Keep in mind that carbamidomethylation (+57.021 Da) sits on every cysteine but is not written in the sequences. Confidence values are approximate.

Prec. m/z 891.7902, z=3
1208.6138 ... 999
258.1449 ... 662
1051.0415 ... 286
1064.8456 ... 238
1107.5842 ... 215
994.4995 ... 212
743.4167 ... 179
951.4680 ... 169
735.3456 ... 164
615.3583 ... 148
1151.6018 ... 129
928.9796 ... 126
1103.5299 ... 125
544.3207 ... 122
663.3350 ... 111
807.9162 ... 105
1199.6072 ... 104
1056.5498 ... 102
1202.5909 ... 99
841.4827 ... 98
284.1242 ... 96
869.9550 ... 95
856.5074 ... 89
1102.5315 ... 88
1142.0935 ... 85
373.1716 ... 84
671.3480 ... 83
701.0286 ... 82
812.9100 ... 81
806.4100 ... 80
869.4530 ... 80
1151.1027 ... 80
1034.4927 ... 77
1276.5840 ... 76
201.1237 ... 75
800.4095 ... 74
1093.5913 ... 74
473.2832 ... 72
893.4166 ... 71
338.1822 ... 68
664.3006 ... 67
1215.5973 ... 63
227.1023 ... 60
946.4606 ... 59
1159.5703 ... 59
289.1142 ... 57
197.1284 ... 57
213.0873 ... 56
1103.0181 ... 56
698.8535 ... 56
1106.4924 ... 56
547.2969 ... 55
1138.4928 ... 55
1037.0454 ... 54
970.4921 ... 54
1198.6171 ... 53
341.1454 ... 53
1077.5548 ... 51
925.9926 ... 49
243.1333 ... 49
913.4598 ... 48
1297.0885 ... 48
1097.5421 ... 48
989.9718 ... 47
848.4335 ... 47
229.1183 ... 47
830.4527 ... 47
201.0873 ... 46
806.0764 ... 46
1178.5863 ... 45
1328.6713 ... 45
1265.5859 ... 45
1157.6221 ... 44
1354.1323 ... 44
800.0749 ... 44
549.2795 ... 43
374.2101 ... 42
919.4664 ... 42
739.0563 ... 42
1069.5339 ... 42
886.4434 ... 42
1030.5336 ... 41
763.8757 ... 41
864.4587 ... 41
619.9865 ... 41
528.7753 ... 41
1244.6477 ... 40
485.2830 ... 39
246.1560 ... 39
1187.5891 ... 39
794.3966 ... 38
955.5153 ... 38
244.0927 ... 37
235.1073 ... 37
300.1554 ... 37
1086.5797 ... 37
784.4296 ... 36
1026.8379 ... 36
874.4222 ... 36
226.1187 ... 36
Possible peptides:
1) RYAPTTKPDELRADIEMLLSDPAA | fairly high, 90%
PTMs: none | Chemical formula: C116H189N31O39S | Precursor mass error: +0.3 ppm | Explained intensity: 38% | Backbone bonds with an ion: 10 of 23 | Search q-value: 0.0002 | From protein: Glutathione peroxidase (H16_A3102, Q0K744) | Protein positions: 141-164 | Precursor neutral mass: 2672.349 Da
Identified fragments: {"258.1449": "y3", "373.1716": "y4", "946.4606": "y9", "1030.5336": "b9", "1159.5703": "b10", "807.9162": "b14++", "864.4587": "b15++", "928.9796": "b16++", "994.4995": "b17++", "1051.0415": "b18++", "1107.5842": "b19++", "1151.1027": "b20++", "1208.6138": "b21++", "1199.6072": "b21-H2O++", "284.1242": "DPA internal", "300.1554": "PTT internal", "1151.6018": "b20++ isotope"}

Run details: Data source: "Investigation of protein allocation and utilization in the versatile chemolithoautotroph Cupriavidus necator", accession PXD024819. The biological material was derived from Cupriavidus necator H16. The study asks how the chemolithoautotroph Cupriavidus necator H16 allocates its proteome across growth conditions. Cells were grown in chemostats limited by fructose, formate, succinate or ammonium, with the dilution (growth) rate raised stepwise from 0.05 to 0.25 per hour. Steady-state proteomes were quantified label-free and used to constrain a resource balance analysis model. Recorded for this sample: strain: H16 (DSM 428); genome: GCA_000009285.2; material: whole cells; setting: chemostat steady state; medium: minimal medium, ammonium limitation (fructose carbon source); dilution rate: 0.20 per hour. The proteins were cleaved with trypsin. The fragmentation method was HCD, and the measurements were made on Q Exactive HF.